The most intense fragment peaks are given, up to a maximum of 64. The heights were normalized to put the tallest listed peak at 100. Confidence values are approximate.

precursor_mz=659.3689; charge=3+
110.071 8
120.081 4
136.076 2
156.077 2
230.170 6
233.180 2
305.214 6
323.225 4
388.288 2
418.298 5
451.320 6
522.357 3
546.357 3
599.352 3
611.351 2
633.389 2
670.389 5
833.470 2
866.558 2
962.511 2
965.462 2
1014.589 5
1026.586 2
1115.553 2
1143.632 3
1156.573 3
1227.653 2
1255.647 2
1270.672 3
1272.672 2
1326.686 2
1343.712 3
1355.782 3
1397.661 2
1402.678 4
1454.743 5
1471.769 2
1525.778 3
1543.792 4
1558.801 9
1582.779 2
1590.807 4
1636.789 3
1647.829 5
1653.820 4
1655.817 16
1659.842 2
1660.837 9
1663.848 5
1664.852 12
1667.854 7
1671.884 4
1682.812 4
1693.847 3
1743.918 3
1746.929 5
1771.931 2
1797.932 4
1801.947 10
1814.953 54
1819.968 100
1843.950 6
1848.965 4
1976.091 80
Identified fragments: nothing assigned
Ranked matches: no confident match
Measured neutral mass: 1975.085 Da

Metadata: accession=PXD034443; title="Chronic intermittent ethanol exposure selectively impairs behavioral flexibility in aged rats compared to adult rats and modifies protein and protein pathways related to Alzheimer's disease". organism=Rattus norvegicus. Recorded for this sample: material: hippocampus; time: young adult (8 weeks old at start); tmt mix: ethanol gavage and water gavage rats; fraction: 22. Protease for the digest: trypsin. Data were collected on Q Exactive HF.